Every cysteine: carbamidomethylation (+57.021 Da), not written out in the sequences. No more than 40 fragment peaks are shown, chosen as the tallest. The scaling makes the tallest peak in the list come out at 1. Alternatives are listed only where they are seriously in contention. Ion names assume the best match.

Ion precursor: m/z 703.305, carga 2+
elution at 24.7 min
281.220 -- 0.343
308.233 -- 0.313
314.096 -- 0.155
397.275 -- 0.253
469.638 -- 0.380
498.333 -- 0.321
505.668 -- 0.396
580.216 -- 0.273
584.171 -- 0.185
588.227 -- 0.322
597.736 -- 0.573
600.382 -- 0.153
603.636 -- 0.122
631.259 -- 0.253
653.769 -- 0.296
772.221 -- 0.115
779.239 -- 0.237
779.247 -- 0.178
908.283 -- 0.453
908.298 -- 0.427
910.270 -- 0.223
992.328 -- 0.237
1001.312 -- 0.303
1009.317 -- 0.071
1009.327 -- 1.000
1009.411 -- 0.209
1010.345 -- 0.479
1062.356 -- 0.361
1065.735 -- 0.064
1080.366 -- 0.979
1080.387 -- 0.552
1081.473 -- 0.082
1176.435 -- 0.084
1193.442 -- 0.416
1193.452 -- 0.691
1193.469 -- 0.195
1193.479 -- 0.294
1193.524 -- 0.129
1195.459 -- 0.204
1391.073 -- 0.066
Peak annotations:
* 1009.33 = y7
* 1080.37 = y8
* 1193.45 = y9
* 908.28 = y6
* 1062.36 = y8-H2O
* 588.23 = y9-H2O++
* 498.33 = b5
* 308.23 = b3-H2O
* 653.77 = y10++
* 397.28 = b4
* 779.25 = y5
* 1176.44 = y9-NH3
Top hit: VILATENDY(ph)CK (almost certain)
Mods: phosphorylation on Y9
Calculated mass: 1404.5996 Da
Matched intensity: 42%
Cleavages seen: 6 of 10
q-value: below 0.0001
Species: Homo sapiens
Neutral mass: 1404.595 Da

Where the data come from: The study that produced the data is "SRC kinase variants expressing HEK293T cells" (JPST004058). This one is from Homo sapiens. Sample conditions: strain: HEK293T; material: cell lysate; extract: TiO2 phosphopeptide enrichment. Cleavage enzyme: trypsin.